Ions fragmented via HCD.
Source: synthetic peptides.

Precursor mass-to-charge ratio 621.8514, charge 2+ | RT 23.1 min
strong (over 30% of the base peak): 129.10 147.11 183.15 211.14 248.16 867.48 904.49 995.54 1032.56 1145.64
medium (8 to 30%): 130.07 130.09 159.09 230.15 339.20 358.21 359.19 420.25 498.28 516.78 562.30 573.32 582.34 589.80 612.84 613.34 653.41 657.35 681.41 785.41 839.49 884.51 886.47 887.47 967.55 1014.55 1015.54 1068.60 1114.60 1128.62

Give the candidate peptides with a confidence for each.
PLQSRVWQTK
Match probability: 0.99
Close rivals: none in contention

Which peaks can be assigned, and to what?
147.11 [y1], 248.16 [y2], 562.30 [y4], 1032.56 [y8], 516.78 [y8(2+)], 1145.64 [y9], 573.32 [y9(2+)], 211.14 [b2], 339.20 [b3], 582.34 [b5], 681.41 [b6], 867.48 [b7], 995.54 [b8], 498.28 [b8(2+)], 129.10 [y1-H2O], 130.09 [y1-NH3], 230.15 [y2-H2O], 358.21 [y3-H2O], 359.19 [y3-NH3], 887.47 [y7-NH3], 1014.55 [y8-H2O], 1015.54 [y8-NH3], 1128.62 [y9-NH3], 183.15 [a2], 653.41 [a6], 839.49 [a7], 967.55 [a8], 612.84 [prec-H2O(2+)], 613.34 [prec-NH3(2+)], 159.09 [immonium W]

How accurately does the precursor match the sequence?
From the calculated m/z, 621.8513, an error of +0.2 ppm follows.

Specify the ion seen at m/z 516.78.
The peak at m/z 516.78 is assigned to y8(2+), which represents the last 8 residues (QSRVWQTK), charge 2+.

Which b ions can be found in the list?
b2, b3, b5, b6, b7 and b8.